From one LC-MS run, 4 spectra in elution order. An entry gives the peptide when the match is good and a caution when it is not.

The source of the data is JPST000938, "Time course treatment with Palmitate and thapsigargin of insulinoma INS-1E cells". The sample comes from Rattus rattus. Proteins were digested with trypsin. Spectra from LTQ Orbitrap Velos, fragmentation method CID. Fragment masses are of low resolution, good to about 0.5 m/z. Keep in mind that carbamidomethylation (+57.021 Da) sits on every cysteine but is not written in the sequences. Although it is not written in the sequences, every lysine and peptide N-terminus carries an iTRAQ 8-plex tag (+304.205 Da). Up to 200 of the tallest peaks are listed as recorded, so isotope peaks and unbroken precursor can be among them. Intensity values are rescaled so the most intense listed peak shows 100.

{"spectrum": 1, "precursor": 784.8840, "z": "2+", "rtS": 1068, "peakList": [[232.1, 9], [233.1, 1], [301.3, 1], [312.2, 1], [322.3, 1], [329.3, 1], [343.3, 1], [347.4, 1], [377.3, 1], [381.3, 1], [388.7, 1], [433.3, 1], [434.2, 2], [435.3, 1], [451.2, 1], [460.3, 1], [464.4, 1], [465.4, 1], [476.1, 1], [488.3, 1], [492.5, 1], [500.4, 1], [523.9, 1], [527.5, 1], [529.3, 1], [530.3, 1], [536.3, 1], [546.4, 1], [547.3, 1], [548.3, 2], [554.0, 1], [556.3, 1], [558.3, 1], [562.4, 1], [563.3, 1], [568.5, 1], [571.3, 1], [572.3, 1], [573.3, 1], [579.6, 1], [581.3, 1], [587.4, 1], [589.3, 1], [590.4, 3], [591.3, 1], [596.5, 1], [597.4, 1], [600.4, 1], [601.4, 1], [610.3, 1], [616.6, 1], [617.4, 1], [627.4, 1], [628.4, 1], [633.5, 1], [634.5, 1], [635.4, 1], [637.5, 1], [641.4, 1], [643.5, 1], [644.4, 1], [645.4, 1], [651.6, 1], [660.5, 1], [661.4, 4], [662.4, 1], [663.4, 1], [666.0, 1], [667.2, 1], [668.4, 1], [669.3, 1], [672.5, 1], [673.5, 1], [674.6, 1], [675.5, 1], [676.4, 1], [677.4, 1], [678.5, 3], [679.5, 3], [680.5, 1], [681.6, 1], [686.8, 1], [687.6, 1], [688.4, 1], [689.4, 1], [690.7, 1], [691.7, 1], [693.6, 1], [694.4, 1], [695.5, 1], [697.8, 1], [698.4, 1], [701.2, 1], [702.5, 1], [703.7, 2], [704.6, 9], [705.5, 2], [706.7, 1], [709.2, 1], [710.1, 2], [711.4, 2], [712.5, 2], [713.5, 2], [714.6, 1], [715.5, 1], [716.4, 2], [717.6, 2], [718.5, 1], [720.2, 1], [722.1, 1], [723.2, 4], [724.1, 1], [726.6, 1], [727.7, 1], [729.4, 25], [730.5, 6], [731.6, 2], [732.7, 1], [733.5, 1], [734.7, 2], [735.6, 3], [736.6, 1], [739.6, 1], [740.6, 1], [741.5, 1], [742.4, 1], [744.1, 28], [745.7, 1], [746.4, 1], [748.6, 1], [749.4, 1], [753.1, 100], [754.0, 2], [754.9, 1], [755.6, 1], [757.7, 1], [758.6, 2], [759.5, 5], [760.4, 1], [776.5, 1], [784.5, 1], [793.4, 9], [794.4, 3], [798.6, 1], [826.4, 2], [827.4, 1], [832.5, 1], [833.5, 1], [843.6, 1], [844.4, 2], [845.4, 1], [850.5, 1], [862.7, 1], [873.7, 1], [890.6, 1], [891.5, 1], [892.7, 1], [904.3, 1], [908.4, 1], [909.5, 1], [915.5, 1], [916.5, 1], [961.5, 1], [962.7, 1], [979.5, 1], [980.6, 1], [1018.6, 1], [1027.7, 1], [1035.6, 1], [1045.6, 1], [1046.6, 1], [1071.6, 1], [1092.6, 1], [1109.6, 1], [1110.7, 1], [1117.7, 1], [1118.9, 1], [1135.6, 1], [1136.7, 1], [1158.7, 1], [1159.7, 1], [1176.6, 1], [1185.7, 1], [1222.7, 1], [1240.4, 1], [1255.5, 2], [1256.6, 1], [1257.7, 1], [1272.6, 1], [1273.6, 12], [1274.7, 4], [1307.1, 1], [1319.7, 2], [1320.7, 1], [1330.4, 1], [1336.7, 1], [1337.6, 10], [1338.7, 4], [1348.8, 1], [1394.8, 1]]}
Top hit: ERAN(+0.98)GM(+15.99)ELDGR
Conf.: more likely than not, 80%
Not ruled out: something unlisted [less likely, 20%]
Peak labels:
m/z 1337.6: b9
m/z 793.4: y7
m/z 232.1: y2
m/z 759.5: b4-NH3
m/z 1338.7: b9 isotope
m/z 661.4: b3
m/z 794.4: y7 isotope
m/z 590.4: b2
m/z 434.2: b1
m/z 662.4: b3 isotope
m/z 760.4: b4-NH3 isotope
m/z 591.3: b2 isotope
m/z 435.3: b1 isotope

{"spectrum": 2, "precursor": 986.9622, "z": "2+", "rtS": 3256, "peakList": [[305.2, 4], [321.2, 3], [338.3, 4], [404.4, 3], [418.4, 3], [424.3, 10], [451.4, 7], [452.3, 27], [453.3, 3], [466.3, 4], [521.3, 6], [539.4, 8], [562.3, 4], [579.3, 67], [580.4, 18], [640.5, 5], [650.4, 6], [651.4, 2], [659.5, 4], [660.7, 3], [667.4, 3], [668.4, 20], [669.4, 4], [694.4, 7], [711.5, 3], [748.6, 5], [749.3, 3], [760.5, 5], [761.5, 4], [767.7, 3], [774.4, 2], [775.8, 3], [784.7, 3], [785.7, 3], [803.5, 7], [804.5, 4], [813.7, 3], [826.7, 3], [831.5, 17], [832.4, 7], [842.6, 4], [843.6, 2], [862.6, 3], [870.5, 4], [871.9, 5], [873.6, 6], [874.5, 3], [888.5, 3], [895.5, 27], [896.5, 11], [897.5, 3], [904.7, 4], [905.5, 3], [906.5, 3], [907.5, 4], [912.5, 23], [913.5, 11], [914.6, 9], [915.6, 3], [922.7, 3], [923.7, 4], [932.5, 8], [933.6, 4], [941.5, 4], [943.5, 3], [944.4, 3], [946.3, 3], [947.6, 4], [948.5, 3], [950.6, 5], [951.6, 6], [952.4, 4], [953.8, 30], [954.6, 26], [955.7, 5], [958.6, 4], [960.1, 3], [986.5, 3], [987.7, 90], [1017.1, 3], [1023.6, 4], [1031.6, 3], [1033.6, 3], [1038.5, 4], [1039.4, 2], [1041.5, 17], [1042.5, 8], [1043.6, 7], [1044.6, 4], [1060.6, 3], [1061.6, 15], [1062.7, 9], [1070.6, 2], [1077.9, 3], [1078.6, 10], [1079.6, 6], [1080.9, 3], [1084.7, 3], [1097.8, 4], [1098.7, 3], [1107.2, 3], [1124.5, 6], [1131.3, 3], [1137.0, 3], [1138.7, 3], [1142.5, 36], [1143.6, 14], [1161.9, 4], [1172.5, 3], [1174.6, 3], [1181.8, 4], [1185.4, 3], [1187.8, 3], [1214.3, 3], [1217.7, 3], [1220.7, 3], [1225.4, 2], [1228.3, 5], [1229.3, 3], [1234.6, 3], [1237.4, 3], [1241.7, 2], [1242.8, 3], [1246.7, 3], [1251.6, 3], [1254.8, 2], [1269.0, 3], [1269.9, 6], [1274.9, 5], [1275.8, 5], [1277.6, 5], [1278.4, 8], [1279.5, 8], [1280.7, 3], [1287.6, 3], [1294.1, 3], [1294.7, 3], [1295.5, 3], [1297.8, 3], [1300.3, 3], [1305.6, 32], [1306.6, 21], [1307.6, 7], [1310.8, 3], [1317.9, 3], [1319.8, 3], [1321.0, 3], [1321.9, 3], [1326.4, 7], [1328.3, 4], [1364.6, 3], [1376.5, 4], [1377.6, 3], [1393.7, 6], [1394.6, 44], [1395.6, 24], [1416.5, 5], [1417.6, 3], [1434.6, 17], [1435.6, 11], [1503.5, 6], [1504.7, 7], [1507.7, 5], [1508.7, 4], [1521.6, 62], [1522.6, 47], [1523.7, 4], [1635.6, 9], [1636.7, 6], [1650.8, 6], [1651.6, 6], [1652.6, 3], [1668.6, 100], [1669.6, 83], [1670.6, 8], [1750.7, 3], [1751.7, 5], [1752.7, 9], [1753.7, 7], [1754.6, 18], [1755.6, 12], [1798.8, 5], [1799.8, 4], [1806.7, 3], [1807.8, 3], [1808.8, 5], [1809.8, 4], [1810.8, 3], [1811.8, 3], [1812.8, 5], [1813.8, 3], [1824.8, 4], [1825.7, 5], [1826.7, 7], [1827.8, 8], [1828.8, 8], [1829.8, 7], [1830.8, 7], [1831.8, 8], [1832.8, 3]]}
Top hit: FSEYTEW(+31.99)DLQYR
Conf.: highly likely, 90%
Not ruled out: n/a
Monoisotopic mass: 1971.9157 Da
Peak labels:
m/z 579.3: y4
m/z 1521.6: y11
m/z 1522.6: y11 isotope
m/z 1394.6: b8
m/z 1142.5: y8
m/z 1305.6: y9
m/z 895.5: y6-NH3
m/z 452.3: b1
m/z 1395.6: b8 isotope
m/z 912.5: y6
m/z 1306.6: y9 isotope
m/z 668.4: b3
m/z 580.4: y4 isotope
m/z 1041.5: y7
m/z 1434.6: y10
m/z 831.5: b4
m/z 1061.6: b6
m/z 1143.6: y8 isotope
m/z 1435.6: y10 isotope
m/z 896.5: y6-NH3 isotope
m/z 913.5: y6 isotope
m/z 424.3: a1
m/z 1062.7: b6 isotope
m/z 539.4: b2
m/z 1042.5: y7 isotope
m/z 932.5: b5
m/z 832.4: b4 isotope
m/z 694.4: y5
m/z 1504.7: y11-NH3
m/z 650.4: b3-H2O
m/z 1124.5: y8-H2O
m/z 1507.7: b9
m/z 1798.8: b11
m/z 562.3: y4-NH3
m/z 933.6: b5 isotope
m/z 466.3: y3
m/z 1799.8: b11 isotope
m/z 669.4: b3 isotope
m/z 1508.7: b9 isotope
m/z 453.3: b1 isotope
m/z 321.2: y2-NH3
m/z 1287.6: y9-H2O
m/z 651.4: b3-H2O isotope

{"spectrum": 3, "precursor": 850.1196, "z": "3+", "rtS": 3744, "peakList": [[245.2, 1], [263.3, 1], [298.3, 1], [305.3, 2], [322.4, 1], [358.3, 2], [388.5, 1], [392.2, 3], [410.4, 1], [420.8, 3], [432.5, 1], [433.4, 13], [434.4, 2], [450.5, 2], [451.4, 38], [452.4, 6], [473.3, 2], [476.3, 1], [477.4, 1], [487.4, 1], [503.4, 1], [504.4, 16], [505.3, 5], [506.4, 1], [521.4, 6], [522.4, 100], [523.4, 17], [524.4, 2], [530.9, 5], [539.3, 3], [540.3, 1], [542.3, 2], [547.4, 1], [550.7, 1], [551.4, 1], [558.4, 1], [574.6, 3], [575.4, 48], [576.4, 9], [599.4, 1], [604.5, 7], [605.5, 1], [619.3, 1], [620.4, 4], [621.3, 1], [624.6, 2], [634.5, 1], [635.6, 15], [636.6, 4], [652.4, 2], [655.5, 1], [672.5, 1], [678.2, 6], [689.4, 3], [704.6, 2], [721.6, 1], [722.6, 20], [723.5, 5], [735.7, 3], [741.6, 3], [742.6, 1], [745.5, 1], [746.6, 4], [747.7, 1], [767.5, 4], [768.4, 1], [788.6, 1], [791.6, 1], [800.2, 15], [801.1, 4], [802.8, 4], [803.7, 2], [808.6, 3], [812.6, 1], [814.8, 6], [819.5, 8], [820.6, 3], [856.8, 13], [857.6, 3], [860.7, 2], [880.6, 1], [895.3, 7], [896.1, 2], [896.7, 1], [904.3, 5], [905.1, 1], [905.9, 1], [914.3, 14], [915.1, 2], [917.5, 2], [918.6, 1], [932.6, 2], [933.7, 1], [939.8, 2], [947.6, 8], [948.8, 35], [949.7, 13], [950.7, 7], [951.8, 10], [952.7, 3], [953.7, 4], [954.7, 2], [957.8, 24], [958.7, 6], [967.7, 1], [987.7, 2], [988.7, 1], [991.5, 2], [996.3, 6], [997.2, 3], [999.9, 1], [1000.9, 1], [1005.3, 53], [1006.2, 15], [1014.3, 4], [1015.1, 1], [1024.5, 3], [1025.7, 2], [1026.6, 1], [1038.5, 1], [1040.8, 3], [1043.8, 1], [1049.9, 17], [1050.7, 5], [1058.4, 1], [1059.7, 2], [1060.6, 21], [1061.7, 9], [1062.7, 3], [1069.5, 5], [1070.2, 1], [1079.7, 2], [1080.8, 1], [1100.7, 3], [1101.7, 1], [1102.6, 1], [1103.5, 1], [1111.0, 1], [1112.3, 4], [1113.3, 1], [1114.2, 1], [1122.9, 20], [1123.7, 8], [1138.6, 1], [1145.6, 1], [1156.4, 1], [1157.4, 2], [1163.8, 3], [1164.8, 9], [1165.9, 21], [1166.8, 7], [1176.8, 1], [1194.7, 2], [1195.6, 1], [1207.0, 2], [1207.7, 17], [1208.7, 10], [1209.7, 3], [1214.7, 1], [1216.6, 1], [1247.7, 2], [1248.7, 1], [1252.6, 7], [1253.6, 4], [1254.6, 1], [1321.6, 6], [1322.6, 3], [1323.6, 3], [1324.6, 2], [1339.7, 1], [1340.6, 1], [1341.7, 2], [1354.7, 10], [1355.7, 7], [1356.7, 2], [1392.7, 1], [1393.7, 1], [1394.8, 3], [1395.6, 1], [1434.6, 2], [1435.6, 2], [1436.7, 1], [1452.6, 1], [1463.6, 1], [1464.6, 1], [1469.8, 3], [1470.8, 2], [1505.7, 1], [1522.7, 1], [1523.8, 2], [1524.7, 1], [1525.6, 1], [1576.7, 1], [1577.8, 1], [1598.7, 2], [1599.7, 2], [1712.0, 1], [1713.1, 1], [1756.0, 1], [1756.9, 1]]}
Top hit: QAAP(+15.99)CVLFFDELDSIAK
Conf.: more likely than not, 75%
Not ruled out: something unlisted [less likely, 25%]
Peak labels:
m/z 522.4: y2
m/z 1005.3: b15-H2O++
m/z 575.4: b3
m/z 451.4: y1
m/z 948.8: b14-H2O++
m/z 957.8: b14++
m/z 1060.6: b7
m/z 722.6: y4
m/z 523.4: y2 isotope
m/z 1207.7: b8
m/z 1049.9: b16++ or y16-H2O++
m/z 504.4: b2
m/z 635.6: y3
m/z 800.2: b11++
m/z 914.3: b13++
m/z 856.8: b12++
m/z 433.4: b1 or y1-H2O
m/z 1208.7: b8 isotope
m/z 1354.7: b9
m/z 576.4: b3 isotope
m/z 819.5: y5-H2O
m/z 947.6: b6
m/z 604.5: b8++
m/z 1355.7: b9 isotope
m/z 452.4: y1 isotope
m/z 723.5: y4 isotope
m/z 636.6: y3 isotope
m/z 1469.8: b10
m/z 1598.7: b11
m/z 1599.7: b11 isotope
m/z 987.7: y14++
m/z 1194.7: y8
m/z 1470.8: b10 isotope
m/z 1195.6: y8 isotope

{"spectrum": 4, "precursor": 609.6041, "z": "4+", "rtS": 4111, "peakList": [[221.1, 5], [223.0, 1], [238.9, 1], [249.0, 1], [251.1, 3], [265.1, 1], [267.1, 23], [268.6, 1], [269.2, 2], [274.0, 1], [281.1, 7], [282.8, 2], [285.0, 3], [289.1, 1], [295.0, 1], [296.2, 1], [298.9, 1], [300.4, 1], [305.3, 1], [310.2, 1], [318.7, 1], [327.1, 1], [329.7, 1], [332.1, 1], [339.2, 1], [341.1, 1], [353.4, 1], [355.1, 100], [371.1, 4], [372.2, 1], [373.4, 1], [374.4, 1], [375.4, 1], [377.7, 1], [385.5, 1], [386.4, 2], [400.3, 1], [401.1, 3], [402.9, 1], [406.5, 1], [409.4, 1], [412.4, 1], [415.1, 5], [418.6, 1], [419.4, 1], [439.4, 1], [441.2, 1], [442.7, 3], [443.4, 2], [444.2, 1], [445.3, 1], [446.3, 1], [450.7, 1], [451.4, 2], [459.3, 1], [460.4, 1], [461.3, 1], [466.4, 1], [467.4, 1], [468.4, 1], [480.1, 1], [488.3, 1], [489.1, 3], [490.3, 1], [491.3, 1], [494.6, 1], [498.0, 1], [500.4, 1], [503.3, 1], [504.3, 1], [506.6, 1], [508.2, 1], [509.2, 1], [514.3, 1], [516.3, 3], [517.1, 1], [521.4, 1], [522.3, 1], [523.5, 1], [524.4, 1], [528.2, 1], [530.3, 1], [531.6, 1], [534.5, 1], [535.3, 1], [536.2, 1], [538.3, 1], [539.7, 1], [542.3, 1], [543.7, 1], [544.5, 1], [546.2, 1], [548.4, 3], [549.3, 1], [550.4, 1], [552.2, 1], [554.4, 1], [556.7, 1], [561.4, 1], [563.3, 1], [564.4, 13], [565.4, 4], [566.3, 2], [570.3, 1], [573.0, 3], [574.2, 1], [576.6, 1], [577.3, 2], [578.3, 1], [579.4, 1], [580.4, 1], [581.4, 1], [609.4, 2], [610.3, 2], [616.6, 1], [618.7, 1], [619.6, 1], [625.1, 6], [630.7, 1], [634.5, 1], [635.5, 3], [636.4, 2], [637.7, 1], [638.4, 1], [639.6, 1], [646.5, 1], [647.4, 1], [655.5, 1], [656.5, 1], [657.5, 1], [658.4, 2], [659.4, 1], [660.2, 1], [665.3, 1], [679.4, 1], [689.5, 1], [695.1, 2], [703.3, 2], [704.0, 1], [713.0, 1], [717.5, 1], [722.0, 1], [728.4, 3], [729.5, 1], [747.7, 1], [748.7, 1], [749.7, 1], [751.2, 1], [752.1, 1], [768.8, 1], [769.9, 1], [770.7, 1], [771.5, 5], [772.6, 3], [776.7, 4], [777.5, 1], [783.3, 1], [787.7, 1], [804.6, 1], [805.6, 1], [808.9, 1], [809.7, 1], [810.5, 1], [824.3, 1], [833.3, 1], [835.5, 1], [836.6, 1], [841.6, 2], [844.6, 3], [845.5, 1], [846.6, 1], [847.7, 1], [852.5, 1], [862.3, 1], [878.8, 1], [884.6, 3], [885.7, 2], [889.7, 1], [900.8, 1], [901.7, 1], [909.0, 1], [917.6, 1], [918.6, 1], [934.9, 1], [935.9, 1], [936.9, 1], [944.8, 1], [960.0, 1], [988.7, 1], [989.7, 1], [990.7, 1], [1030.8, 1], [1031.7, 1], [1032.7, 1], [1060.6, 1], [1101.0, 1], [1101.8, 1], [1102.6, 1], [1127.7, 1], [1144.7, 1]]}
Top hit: NAPAIIFIDELDAIAP(+15.99)K
Conf.: about even, 40%
Not ruled out: something unlisted [about even, 60%]
Peak labels:
m/z 564.4: y2
m/z 771.5: b5
m/z 776.7: y11++
m/z 565.4: y2 isotope
m/z 635.5: y3
m/z 884.6: b6
m/z 573.0: b8++
m/z 844.6: b13++
m/z 772.6: b5 isotope
m/z 658.4: b4
m/z 282.8: y2++
m/z 885.7: b6 isotope
m/z 636.4: y3 isotope
m/z 659.4: b4 isotope